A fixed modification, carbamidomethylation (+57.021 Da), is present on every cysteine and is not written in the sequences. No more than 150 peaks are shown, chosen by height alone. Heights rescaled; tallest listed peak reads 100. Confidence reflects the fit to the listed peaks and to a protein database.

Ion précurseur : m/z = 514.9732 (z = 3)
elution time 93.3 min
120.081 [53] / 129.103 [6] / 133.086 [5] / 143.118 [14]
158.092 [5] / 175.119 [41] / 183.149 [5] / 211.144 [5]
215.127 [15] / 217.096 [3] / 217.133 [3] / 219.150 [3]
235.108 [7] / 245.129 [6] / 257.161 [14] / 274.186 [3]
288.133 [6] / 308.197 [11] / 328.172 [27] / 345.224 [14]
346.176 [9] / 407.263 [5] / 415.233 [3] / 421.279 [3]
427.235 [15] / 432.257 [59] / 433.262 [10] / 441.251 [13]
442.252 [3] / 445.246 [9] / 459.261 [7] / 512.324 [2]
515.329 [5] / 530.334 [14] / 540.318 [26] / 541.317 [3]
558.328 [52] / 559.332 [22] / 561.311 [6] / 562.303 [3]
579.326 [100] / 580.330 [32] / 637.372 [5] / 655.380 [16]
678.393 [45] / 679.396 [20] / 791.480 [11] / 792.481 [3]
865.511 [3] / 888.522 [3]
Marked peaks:
y1	175.119
y2	274.186
y3	345.224
y4	432.257
y5	579.326
y6	678.393
y7	791.480
y8	888.522
b2	211.144
b4	459.261
b5	558.328
b6	655.380
b8	865.511
y1-NH3	158.092
y2-NH3	257.161
y4-NH3	415.233
y5-H2O	561.311
y5-NH3	562.303
b4-H2O	441.251
b5-H2O	540.318
b6-H2O	637.372
a2	183.149
a5	530.334
int. FS-H2O	217.096
int. PF-CO	217.133
int. FS	235.108
int. PF	245.129
int. PPL	308.197
int. PFT	346.176
int. VPPL	407.263
int. PFTV	445.246
F immonium	120.081
y4 M+1	433.262
b4-H2O M+1	442.252
b5-H2O M+1	541.317
b5 M+1	559.332
y5 M+1	580.330
y6 M+1	679.396
y7 M+1	792.481
Interpretation: LPFTVPPLVFSAVR (confidence 0.99)
Mods: none; Calculated monoisotopic mass: 1541.8970 Da; Matched intensity: 87%; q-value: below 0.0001; Neutral mass: 1541.898 Da; Stretches of unproven order: L1-P2, F3-T4

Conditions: The biological source of the sample is Arabidopsis thaliana. Sample details: strain: Col-0; material: roots; treatment: naphthyl acetic acid; dose: 5 µM; time: 3 days after treatment (17 days growth); medium: 0.3x Murashige and Skoog, 1% sucrose, liquid; extract: anti-GFP co-immunoprecipitation of crosslinked microsomes. Proteins were proteolysed with trypsin. Instrument: Q Exactive.